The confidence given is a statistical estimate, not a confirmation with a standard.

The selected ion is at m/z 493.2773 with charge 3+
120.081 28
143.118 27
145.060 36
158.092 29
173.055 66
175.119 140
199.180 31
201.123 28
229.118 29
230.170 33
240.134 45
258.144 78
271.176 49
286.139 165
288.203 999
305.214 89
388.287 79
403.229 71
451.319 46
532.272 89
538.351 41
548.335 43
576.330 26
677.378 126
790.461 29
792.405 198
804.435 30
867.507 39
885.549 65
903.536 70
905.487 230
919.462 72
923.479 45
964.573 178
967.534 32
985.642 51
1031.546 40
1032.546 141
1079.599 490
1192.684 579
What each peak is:
ion	m/z
y1	175.119
y2	288.203
y3	403.229
y4	532.272
y5	964.573
y6	1079.599
y7	1192.684
b2	173.055
b3	286.139
y1-NH3	158.092
y2-NH3	271.176
a2	145.060
a3	258.144
internal ID-CO	201.123
internal ID	229.118
internal DK[TMTpro]	548.335
internal DK[TMTpro]E	677.378
internal IDK[TMTpro]E	790.461
internal DK[TMTpro]ED	792.405
whole tag	305.214
What it could be:
1. DGIIDK[TMTpro]EDLR	almost certain
Modified residues: a TMTpro tag on K6
Molecular formula: C57[13C]7H109N15[15N]2O22
Theoretical neutral mass: 1476.8109 Da
Bond coverage: 8 of 9
Observed mass: 1476.810 Da
Order taken from the database: D1-G2

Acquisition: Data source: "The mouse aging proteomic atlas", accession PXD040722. Sample source (organism): Mus musculus. Experimental condition: strain: C57BL/6J; genotype: wild type; mixed in run: ages 6, 15, 24 and 30 months. Peptides were produced with trypsin as the protease. What were the spectra measured on? Orbitrap Fusion Lumos.